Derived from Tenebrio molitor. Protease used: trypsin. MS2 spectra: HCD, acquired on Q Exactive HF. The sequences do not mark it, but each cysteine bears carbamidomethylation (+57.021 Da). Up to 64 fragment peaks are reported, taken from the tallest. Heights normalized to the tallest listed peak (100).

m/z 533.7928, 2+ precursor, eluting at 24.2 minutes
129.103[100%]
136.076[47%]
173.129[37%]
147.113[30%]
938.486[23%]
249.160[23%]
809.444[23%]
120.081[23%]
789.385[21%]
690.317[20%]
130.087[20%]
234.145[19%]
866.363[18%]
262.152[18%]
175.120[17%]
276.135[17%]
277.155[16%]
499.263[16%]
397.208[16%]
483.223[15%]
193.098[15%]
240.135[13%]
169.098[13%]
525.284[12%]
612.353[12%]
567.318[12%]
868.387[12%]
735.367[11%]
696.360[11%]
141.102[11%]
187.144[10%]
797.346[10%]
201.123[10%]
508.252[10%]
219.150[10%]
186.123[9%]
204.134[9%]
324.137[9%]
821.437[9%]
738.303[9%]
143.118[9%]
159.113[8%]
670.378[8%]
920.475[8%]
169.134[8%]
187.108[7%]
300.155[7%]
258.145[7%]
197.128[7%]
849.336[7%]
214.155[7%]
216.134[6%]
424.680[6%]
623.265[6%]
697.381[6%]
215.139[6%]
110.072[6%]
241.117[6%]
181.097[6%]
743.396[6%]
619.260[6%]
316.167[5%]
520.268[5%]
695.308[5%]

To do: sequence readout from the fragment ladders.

The precursor at m/z 533.7928 with charge 2+ has a neutral mass of 1065.571 Da.

y series, C-terminal end first, starting from the mass of water plus a proton (19.018):
y1 147.113: +128.095 = K
y2 234.145: +87.032 = S
y3 397.208: +163.063 = Y
y5 567.318: +170.110 = a gap (could be A + V, or G + L/I, in either order)
y6 696.360: +129.042 = E
y7 809.444: +113.084 = L/I
y8 938.486: +129.042 = E
The gap from the last y ion to the whole peptide (MH+) is 128.09, which corresponds to K

Beginning at a proton (1.007), read the b ions from the N-terminus:
b2 258.145: +257.138 = a gap (could be E + K, or R + T, in either order)
b ion 670.378: +412.233 = a stretch of undetermined residues
b ion 920.475: +250.097 = a gap (could be S + Y, in either order)
From the last b ion up to MH+ less water: 128.09 = K

Result: KELE[gap 170.110]YSK, incomplete where a mass is shown. Mass does not tell L from I, so L stands for either.

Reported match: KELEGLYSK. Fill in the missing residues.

- GL: calculated 170.106, observed 170.110
Peptide mass: 1065.571 Da (calculated).

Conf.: 0.99
Peaks accounted for: 129.103: y1-H2O; 130.087: y1-NH3; 136.076: imm. Y; 147.113: y1; 216.134: y2-H2O; 234.145: y2; 240.135: b2-H2O; 241.117: b2-NH3; 258.145: b2; 300.155: int(LEG); 397.208: y3; 525.284: precursor-NH3^2; 567.318: y5; 670.378: b6; 696.360: y6; 809.444: y7; 920.475: b8; 938.486: y8